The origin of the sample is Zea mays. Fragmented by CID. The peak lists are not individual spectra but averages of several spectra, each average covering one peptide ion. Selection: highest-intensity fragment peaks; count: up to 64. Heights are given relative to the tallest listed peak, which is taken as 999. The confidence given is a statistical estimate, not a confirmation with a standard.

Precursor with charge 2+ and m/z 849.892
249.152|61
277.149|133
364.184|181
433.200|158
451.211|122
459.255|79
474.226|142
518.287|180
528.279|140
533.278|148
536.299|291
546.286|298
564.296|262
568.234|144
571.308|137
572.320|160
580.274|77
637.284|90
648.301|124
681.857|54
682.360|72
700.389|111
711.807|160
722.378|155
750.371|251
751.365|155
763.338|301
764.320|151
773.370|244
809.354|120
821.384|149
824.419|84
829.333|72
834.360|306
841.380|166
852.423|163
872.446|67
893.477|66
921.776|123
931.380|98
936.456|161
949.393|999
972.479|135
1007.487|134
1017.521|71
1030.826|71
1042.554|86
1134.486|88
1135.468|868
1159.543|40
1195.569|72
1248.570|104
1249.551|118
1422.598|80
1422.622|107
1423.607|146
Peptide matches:
1. LYSSLWN(+0.98)ADDWATR, probability 0.99
Mods: deamidation on N7
Chemical formula: C77H107N19O25
Intensity explained: 65%
Order not fixed by the main ion series: L1-Y2, W11-A12, T13-R14
Peaks accounted for:
249.152|61 a2+
277.149|133 b2+
364.184|181 b3+
433.200|158 b4-H2O+
451.211|122 b4+
459.255|79 unknown
474.226|142 internal SSLW
518.287|180 unknown
528.279|140 unknown
533.278|148 y4+
536.299|291 a5+
546.286|298 b5-H2O+
564.296|262 b5+
568.234|144 y9++
571.308|137 unknown
572.320|160 unknown
580.274|77 unknown
637.284|90 unknown
648.301|124 y5+
681.857|54 unknown
682.360|72 unknown
700.389|111 unknown
711.807|160 y12++
722.378|155 a6+
750.371|251 b6+
751.365|155 b6+ iso1
763.338|301 y6+
764.320|151 unknown
773.370|244 unknown
809.354|120 unknown
821.384|149 unknown
824.419|84 unknown
829.333|72 unknown
834.360|306 y7+
841.380|166 p-NH3++
852.423|163 unknown
872.446|67 unknown
893.477|66 unknown
921.776|123 unknown
931.380|98 y8-H2O+
936.456|161 b8+
949.393|999 y8+
972.479|135 unknown
1007.487|134 unknown
1017.521|71 unknown
1030.826|71 unknown
1042.554|86 unknown
1134.486|88 unknown
1135.468|868 y9+
1159.543|40 unknown
1195.569|72 unknown
1248.570|104 y10+
1249.551|118 unknown
1422.598|80 unknown
1422.622|107 y12+
1423.607|146 b12+